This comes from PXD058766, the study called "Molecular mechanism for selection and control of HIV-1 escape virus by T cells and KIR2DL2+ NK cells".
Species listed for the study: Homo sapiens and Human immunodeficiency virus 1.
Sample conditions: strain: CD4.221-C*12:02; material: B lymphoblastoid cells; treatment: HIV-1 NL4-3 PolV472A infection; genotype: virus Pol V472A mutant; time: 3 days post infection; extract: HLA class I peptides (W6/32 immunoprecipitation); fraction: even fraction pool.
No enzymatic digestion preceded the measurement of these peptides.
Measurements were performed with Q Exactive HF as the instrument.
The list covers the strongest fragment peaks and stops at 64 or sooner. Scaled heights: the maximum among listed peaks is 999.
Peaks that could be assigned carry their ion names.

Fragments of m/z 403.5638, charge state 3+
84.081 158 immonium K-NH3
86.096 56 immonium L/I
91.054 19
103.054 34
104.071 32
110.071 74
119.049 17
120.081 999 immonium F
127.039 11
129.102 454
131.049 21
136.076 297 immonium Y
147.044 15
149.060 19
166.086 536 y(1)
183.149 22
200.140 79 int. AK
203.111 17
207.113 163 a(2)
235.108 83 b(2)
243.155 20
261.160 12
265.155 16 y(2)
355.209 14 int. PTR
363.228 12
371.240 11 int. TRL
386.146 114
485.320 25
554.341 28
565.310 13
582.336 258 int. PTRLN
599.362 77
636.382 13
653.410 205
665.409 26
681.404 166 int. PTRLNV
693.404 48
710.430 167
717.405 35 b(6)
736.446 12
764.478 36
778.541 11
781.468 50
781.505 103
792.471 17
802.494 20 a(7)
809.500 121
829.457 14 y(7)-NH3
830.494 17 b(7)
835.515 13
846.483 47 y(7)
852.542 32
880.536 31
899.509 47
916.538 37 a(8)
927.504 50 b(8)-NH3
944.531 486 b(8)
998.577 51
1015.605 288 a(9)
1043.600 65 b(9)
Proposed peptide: YAKPTRLNVF (confident, 99%)
Modified residues: none | Precursor mass error: -1.5 ppm | Bonds covered: 6 of 9 | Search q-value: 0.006 | Source protein: Heterogeneous nuclear ribonucleoprotein L (HNRNPL, P14866) | Protein positions: 267-276 | Measured neutral mass: 1207.670 Da | Order not fixed by the main ion series: Y1-A2, P4-R6